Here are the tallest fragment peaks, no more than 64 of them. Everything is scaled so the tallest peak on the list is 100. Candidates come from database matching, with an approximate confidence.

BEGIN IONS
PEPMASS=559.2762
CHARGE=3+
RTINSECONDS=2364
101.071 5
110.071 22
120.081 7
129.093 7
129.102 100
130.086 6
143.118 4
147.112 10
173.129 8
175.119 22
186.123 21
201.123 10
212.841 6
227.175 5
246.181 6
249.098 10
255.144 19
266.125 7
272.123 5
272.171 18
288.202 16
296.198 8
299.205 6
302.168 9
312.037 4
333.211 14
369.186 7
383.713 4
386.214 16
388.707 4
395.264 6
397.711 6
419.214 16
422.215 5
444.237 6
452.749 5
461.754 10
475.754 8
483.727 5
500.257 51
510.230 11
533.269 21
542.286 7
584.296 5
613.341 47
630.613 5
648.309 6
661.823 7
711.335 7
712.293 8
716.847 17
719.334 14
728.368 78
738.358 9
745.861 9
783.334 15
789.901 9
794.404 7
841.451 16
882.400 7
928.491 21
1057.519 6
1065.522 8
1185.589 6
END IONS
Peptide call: GKIETQHVAAM(ox)EMSK
Match confidence: 0.60
Alternative assignments: GKIETQHVAAMEM(ox)SK 0.35
These differ only in where the modification sits.
Source protein: Hexokinase HKDC1 (Hkdc1, Q91W97) | Location: 332-346 | Taxon: Mus musculus | Neutral mass: 1674.807 Da
Interpreted peaks, taking the likeliest candidate:
- 101.071: imm(Q)
- 110.071: imm(H)
- 129.102: y1-H2O
- 130.086: y1-NH3
- 147.112: y1
- 186.123: b2
- 299.205: b3
- 388.707: b7-H2O++
- 397.711: b7++
- 510.230: y9++
- 712.293: y6
- 719.334: y7-CH4SO
- 745.861: y13++
- 783.334: y7
- 794.404: b7
- 882.400: y8

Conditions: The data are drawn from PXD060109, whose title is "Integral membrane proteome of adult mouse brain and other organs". In terms of species, the sample is from Mus musculus. Conditions of this sample: genotype: wild type; material: intestine; extract: integral membrane fraction (carbonate-extracted); time: adult. Peptides were produced with trypsin as the protease.